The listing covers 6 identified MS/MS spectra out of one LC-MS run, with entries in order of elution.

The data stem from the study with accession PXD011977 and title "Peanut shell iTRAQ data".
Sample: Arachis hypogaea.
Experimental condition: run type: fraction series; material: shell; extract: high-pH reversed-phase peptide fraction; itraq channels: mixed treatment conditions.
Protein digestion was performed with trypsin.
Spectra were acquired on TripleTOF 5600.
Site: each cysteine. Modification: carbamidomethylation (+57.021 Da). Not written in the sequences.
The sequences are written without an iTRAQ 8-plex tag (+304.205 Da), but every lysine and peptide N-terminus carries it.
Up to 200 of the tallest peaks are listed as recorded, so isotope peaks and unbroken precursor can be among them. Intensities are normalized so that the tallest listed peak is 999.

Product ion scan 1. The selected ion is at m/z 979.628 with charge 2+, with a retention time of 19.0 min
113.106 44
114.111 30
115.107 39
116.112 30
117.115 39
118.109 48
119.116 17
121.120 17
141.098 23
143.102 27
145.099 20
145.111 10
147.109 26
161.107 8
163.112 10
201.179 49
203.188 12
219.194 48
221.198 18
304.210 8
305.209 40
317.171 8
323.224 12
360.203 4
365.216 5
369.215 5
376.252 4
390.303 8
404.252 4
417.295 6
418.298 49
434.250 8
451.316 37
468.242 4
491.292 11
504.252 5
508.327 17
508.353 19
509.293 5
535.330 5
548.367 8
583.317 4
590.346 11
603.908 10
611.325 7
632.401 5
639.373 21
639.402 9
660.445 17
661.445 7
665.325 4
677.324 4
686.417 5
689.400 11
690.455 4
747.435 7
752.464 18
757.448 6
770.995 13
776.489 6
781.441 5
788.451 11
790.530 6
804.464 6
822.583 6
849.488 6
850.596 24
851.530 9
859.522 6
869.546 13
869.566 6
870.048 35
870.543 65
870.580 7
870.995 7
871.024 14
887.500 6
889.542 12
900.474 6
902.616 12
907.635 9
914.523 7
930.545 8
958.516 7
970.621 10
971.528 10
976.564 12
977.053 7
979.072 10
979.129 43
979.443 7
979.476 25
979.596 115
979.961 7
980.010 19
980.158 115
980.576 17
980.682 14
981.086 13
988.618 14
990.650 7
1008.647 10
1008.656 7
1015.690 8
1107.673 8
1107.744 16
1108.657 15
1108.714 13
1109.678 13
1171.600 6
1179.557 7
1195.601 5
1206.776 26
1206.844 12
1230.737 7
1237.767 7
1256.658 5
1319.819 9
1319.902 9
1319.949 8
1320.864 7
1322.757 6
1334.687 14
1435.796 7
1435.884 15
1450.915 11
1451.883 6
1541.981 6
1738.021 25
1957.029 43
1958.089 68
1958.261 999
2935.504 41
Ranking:
1) IKGTVVLMGK, 0.90
Modifications: only the fixed ones | Formula: C68[13C]21H160N21[15N]3O21S | Intensity explained: 51% | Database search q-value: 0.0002 | Stretches of unproven order: G3-T4
Peak identities: 113.11 = reporter | 114.11 = reporter | 115.11 = reporter | 116.11 = reporter | 117.12 = reporter | 118.11 = reporter | 119.12 = reporter | 121.12 = reporter | 305.21 = cleaved tag | 390.30 = a1 | 418.30 = b1 | 451.32 = y1 | 603.91 = b6²⁺ | 639.37 = y3 | 660.45 = b7²⁺ | 752.46 = y4 | 771.00 = y9²⁺ | 850.60 = b2 | 851.53 = y5 | 970.62 = precursor-H2O²⁺ | 990.65 = b4-H2O | 1008.65 = b4 | 1107.74 = b5 | 1108.66 = y8 | 1206.78 = b6 | 1319.90 = b7 | 1450.92 = b8 | 1958.26 = precursor

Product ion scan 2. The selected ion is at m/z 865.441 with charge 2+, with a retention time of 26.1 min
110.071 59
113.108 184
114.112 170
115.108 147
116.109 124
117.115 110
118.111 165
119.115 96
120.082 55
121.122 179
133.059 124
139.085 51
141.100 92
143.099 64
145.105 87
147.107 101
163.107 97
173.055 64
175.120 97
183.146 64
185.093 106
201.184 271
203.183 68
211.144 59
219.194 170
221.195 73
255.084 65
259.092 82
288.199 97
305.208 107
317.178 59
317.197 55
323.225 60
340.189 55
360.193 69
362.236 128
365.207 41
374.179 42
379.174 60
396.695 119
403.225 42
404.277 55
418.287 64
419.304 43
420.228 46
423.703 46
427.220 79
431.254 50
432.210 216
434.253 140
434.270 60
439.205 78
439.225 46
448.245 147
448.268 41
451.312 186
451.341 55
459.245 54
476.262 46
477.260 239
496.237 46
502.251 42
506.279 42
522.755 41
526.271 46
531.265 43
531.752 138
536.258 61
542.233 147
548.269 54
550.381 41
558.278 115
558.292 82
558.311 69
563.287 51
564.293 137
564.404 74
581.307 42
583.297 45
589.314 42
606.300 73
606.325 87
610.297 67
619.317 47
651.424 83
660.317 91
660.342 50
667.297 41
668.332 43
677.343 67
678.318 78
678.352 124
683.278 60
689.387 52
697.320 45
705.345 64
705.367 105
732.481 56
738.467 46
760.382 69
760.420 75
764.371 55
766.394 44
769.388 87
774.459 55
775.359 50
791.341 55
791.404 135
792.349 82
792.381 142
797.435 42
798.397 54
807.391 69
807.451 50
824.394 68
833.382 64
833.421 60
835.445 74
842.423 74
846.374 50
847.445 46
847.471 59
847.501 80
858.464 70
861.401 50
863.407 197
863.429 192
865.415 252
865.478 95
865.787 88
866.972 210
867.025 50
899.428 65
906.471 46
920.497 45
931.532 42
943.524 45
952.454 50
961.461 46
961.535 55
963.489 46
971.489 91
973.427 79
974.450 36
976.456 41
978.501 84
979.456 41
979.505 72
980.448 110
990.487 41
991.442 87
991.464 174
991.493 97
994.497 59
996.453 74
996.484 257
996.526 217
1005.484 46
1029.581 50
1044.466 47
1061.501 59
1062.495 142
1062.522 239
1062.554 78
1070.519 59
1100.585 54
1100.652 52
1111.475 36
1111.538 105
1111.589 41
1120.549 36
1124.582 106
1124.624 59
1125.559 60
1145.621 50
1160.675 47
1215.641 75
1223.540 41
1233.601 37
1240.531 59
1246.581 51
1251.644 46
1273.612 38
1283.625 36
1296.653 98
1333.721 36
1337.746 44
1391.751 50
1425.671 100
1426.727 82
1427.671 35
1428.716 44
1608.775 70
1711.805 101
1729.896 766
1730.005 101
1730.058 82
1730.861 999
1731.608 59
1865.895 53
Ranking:
1) EGDAFFVPDVSSR, 0.90
Modifications: only the fixed ones | Formula: C70[13C]7H116N19[15N]O25 | Intensity explained: 12% | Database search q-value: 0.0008 | Stretches of unproven order: G2-D3, V10-S12
Peak identities: 113.11 = reporter | 114.11 = reporter | 115.11 = reporter | 116.11 = reporter | 117.12 = reporter | 118.11 = reporter | 119.12 = reporter | 121.12 = reporter | 175.12 = y1 | 434.25 = b1 | 448.25 = y4 | 563.29 = y5 | 606.30 = b3 | 660.34 = y6 | 677.34 = b4 | 824.39 = b5 | 906.47 = y8 | 971.49 = b6 | 1124.58 = y10

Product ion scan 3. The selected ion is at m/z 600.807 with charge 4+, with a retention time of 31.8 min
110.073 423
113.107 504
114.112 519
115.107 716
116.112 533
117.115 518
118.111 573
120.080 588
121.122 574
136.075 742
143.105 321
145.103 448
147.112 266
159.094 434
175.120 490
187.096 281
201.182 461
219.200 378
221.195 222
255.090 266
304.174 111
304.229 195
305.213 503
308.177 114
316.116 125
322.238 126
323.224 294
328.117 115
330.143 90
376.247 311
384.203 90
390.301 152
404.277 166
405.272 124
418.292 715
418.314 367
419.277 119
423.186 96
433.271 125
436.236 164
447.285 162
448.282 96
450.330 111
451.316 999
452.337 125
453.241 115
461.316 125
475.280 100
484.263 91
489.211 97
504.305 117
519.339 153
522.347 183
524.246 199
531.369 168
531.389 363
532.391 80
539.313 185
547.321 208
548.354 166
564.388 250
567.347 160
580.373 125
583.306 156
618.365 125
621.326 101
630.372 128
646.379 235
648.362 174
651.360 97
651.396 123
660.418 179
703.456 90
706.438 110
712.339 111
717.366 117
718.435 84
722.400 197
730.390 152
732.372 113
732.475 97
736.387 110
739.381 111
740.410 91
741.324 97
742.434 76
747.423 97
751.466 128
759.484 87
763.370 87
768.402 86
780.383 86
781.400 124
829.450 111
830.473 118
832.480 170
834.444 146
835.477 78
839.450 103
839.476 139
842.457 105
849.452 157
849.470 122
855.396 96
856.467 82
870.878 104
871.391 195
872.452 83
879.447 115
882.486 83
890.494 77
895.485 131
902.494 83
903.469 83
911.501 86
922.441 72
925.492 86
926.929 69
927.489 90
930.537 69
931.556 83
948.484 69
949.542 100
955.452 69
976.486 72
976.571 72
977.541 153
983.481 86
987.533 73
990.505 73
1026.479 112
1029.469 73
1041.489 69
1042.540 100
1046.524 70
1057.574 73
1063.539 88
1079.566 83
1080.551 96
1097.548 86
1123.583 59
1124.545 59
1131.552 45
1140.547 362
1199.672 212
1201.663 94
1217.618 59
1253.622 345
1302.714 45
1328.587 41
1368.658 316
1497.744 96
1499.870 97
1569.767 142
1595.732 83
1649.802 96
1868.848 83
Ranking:
1) IIEGDAEDLPFRTDYADR, 0.99
Modifications: only the fixed ones | Formula: C98[13C]7H162N27[15N]O36 | Intensity explained: 32% | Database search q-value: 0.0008 | Stretches of unproven order: G4-D5, A6-E7, P10-D14, Y15-D17
Peak identities: 113.11 = reporter | 114.11 = reporter | 115.11 = reporter | 116.11 = reporter | 117.12 = reporter | 118.11 = reporter | 121.12 = reporter | 136.08 = immonium Y | 175.12 = y1 | 305.21 = cleaved tag | 316.12 = internal DAE | 390.30 = a1 | 418.29 = b1 | 524.25 = y4 | 531.39 = b2 | 532.39 = b2+i | 660.42 = b3 | 832.48 = b5 | 870.88 = y15²⁺ | 872.45 = b13-H2O²⁺ | 1026.48 = y8-NH3 | 1140.55 = y9 | 1253.62 = y10 | 1368.66 = y11

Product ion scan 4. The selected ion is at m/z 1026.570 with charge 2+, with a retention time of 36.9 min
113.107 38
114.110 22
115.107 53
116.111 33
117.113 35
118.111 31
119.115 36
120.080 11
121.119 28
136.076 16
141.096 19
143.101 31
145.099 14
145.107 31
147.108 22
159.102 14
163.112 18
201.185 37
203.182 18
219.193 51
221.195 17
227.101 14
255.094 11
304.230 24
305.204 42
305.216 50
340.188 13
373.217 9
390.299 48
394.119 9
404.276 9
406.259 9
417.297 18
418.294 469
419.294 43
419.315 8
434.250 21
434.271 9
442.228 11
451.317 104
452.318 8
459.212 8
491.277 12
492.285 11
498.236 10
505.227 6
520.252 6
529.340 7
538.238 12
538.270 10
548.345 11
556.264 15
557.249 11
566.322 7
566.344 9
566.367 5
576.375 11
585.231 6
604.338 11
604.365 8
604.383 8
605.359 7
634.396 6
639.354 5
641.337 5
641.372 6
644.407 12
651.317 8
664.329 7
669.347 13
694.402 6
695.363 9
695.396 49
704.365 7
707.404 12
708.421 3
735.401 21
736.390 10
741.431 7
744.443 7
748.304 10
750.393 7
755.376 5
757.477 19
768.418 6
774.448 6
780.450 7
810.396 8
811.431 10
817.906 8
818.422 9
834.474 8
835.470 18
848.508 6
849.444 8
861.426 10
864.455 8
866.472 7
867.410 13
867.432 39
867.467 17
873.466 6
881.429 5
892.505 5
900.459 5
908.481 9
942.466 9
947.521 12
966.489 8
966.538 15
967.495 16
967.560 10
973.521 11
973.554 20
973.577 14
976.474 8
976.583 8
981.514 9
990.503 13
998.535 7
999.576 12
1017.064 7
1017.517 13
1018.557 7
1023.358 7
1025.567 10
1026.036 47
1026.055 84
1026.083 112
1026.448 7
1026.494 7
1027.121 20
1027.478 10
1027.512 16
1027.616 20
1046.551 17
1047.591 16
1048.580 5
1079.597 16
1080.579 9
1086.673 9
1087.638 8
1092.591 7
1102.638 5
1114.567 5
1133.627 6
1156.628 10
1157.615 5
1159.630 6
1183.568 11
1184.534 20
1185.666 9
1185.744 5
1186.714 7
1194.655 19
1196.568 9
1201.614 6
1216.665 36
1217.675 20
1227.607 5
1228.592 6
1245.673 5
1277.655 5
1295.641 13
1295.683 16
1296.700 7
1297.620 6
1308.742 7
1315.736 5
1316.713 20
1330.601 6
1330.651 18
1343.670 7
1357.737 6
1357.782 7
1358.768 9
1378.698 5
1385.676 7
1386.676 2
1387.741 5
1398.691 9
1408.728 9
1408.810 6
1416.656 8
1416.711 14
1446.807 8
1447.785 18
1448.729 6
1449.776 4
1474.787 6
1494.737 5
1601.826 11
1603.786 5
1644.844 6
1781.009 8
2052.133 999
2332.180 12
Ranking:
1) IPELTDIVGDEDK, 0.99
Modifications: only the fixed ones | Formula: C76[13C]14H150N20[15N]2O31 | Intensity explained: 54% | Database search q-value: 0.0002 | Stretches of unproven order: P2-E3, T5-D6, G9-D10
Peak identities: 113.11 = reporter | 114.11 = reporter | 115.11 = reporter | 116.11 = reporter | 117.11 = reporter | 118.11 = reporter | 119.12 = reporter | 121.12 = reporter | 305.22 = cleaved tag | 340.19 = internal PEL | 390.30 = a1 | 418.29 = b1 | 419.29 = b1+i | 451.32 = y1 | 452.32 = y1+i | 459.21 = internal ELTD | 548.35 = y2-H2O | 556.26 = internal PELTD | 566.34 = y2 | 644.41 = b3 | 669.35 = internal PELTDI | 695.40 = y3 | 757.48 = b4 | 849.44 = y5-H2O | 867.43 = y5 | 966.49 = y6 | 973.55 = b6 | 1079.60 = y7 | 1277.66 = y9-H2O | 1295.68 = y9 | 1357.74 = b10 | 1408.73 = y10 | 1601.83 = b12 | 2052.13 = precursor

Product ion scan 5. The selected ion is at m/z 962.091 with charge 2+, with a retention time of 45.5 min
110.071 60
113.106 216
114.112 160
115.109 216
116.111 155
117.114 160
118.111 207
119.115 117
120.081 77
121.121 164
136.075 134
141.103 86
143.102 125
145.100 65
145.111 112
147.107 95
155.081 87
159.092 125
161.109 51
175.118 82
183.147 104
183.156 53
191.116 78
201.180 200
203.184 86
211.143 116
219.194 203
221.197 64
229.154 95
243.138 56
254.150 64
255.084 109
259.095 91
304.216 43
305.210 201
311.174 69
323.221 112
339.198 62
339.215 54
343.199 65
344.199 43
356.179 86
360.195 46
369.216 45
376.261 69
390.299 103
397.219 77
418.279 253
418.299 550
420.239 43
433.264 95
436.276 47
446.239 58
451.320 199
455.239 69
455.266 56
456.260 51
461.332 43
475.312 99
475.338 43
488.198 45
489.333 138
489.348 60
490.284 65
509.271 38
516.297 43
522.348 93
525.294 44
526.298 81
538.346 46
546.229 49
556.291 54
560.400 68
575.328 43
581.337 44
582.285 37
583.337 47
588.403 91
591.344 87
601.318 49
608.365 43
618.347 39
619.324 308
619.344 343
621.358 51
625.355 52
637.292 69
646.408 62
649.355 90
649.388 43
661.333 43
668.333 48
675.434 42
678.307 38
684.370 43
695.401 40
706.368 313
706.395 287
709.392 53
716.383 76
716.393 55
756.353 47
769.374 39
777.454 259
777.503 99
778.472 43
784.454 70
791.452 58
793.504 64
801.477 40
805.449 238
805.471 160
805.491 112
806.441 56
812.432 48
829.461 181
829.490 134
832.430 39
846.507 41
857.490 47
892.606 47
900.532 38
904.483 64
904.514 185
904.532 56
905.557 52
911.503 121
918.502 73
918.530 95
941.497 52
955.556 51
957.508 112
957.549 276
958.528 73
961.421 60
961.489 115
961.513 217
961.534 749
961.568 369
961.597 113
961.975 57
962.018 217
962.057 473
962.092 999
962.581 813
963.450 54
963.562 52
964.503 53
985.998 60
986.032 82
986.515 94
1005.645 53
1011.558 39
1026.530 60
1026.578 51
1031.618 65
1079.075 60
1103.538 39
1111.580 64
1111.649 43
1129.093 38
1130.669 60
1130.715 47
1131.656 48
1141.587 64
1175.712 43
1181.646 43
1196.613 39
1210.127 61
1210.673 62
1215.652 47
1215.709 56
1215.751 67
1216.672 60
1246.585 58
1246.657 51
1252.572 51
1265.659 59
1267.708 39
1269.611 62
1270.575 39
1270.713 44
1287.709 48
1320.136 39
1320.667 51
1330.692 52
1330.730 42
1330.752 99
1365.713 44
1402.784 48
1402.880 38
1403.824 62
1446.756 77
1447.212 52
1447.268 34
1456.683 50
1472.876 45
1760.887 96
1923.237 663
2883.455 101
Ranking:
1) LGISQDIVSALAK, 0.90
Modifications: only the fixed ones | Formula: C72[13C]14H151N21[15N]2O25 | Intensity explained: 20% | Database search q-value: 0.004 | Stretches of unproven order: Q5-D6, S9-L11
Peak identities: 113.11 = reporter | 114.11 = reporter | 115.11 = reporter | 116.11 = reporter | 117.11 = reporter | 118.11 = reporter | 119.12 = reporter | 121.12 = reporter | 390.30 = a1 | 418.30 = b1 | 451.32 = y1 | 475.31 = b2 | 522.35 = y2 | 560.40 = a3 | 588.40 = b3 | 675.43 = b4 | 793.50 = y5 | 918.53 = b6 | 962.09 = precursor²⁺ | 1005.65 = y7 | 1031.62 = b7 | 1130.67 = b8 | 1270.71 = b10-H2O | 1472.88 = b12

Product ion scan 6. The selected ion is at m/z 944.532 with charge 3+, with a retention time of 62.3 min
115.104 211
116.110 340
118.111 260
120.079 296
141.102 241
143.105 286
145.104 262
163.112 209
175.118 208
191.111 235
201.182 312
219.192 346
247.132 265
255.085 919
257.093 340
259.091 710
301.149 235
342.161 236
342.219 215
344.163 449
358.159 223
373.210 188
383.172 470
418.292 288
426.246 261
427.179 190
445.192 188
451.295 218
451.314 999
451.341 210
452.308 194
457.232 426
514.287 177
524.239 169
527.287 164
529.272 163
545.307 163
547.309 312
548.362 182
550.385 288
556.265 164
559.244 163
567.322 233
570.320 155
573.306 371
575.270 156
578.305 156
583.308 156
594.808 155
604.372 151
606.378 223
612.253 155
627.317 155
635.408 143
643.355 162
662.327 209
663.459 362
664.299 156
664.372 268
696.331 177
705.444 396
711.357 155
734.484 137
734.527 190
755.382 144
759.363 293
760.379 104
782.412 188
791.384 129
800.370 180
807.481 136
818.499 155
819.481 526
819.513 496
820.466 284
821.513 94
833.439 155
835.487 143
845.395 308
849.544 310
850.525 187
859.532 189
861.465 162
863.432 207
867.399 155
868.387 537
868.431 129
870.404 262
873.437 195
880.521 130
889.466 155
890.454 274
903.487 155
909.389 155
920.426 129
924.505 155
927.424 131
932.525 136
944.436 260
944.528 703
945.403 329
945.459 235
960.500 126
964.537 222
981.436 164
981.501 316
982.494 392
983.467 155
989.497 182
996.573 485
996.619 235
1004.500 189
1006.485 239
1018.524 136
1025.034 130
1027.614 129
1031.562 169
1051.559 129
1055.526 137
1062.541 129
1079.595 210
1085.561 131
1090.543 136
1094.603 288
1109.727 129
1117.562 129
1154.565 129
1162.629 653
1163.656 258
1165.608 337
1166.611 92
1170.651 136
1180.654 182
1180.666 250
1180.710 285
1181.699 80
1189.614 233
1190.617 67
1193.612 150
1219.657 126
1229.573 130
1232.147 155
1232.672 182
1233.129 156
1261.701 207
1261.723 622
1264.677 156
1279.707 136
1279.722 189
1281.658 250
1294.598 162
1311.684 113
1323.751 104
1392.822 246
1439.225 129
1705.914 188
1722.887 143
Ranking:
1) ISTVNPYTVLEDSIFNALVK, 0.99
Modifications: only the fixed ones | Formula: C116[13C]14H211N29[15N]2O38 | Intensity explained: 16% | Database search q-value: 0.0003 | Stretches of unproven order: S2-T3, P6-Y7, E11-A17
Peak identities: 115.10 = reporter | 116.11 = reporter | 118.11 = reporter | 418.29 = b1 | 451.31 = y1 | 550.39 = y2 | 606.38 = b3 | 663.46 = y3 | 705.44 = b4 | 819.48 = b5 | 1079.60 = b7 | 1162.63 = b8-H2O | 1180.65 = b8 | 1261.70 = b9-H2O | 1279.72 = b9 | 1392.82 = b10 | 1705.91 = b13-H2O